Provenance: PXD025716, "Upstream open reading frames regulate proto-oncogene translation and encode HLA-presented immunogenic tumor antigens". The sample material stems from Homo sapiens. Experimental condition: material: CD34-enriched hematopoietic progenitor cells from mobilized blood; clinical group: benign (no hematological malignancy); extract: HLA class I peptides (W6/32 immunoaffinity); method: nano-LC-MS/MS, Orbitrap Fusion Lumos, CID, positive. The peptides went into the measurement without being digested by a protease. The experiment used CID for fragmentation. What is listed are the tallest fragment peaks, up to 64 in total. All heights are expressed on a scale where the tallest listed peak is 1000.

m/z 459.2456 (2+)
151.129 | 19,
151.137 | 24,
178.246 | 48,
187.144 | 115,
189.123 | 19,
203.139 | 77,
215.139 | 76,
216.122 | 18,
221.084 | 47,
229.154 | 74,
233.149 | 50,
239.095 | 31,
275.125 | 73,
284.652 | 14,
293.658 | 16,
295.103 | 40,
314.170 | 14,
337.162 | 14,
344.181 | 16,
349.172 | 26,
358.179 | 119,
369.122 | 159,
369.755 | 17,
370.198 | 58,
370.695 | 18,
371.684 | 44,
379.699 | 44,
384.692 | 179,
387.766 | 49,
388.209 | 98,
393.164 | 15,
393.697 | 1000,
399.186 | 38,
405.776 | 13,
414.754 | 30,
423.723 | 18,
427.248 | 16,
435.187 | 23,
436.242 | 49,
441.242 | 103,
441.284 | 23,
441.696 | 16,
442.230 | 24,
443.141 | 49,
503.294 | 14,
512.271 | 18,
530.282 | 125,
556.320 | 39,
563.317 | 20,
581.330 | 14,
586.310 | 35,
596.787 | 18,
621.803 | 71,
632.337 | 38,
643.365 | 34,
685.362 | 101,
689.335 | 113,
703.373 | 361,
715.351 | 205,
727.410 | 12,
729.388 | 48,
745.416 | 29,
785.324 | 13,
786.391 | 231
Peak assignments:
203.139 y2
530.282 y5
643.365 y6
275.125 b2
388.209 b3
586.310 b5
293.658 b5^2+
715.351 b6
358.179 b6^2+
786.391 b7
393.697 b7^2+
314.170 y3-18
512.271 y5-18
370.198 b3-18
284.652 b5-18^2+
349.172 b6-18^2+
384.692 b7-18^2+
399.186 internal PTEA
Peptide: HHLPTEAL
P(correct): 0.99
Mods: none | Molecular formula: C41H64N12O12 | Explained intensity: 52% | Backbone bonds with an ion: 5 of 7 | From protein: Host cell factor 1 (HCFC1, P51610) | Residues: 1710-1717 | Neutral mass: 916.477 Da | Residues whose order the peaks leave open: P4-T5